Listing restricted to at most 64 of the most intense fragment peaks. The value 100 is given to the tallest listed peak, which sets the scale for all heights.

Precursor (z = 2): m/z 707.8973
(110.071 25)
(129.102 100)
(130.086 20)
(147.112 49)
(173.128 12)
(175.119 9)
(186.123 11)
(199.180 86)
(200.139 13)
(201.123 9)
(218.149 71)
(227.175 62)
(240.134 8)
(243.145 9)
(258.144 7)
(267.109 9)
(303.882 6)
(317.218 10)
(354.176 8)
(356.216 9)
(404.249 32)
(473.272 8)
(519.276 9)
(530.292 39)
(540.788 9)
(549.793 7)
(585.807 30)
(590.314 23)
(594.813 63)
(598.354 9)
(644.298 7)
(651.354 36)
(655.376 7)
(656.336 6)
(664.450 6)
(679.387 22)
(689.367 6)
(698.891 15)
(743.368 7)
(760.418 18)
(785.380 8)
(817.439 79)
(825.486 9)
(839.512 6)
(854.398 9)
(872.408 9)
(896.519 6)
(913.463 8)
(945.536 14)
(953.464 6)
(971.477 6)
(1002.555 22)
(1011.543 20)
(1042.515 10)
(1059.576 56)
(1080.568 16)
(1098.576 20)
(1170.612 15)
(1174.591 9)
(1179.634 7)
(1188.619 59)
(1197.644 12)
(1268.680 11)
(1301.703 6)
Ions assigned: y(1) +K (147.112), y(2) +A (218.149), y(3) +V (317.218), y(4) +S (404.249), y(5) +D (519.276), y(6) +A (590.314), y(8) +GI (760.418), y(9) +G (817.439), y(10) +K (945.536), y(10)^2 (473.272), y(11) +G (1002.555), y(12) +G (1059.576), y(12)^2 (530.292), y(13) +E (1188.619), y(13)^2 (594.813), y(14) +L (1301.703), y(14)^2 (651.354), b(2) +LL (227.175), b(3) +E (356.216), b(6) +GGK (598.354), b(7) +G (655.376), b(9) +GI (825.486), b(10) +A (896.519), b(11) +D (1011.543), b(12) +S (1098.576), b(12)^2 (549.793), b(13) +V (1197.644), b(14) +A (1268.680), y(1)-H2O (129.102), y(1)-NH3 (130.086), y(2)-H2O (200.139), y(2)-NH3 (201.123), y(13)-H2O (1170.612), y(13)-H2O^2 (585.807), b(12)-H2O (1080.568), b(12)-H2O^2 (540.788), b(13)-H2O (1179.634), a(2) (199.180), precursor-H2O^2 (698.891), int(GK) (186.123), int(SVA-H2O) (240.134), int(GGK) (243.145), int(SVA) (258.144)
Sequence: LLEGGKGGIADSVAK - firm
Mods: none; Elemental formula: C61H107N17O21; Error: -1.9 ppm; Share of listed intensity explained: 85%; Cleavages seen: 13 of 14; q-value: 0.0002; Taxon: Homo sapiens; Precursor neutral mass: 1413.780 Da

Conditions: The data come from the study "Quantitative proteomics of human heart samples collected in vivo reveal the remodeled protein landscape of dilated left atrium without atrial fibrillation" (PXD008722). The biological source of the sample is Homo sapiens. Recorded for this sample: material: right atrium biopsy; clinical group: mitral valve regurgitation; fraction: 12. Proteins were digested with trypsin. The peptide ions were fragmented by HCD; the mass spectrometer was Q Exactive.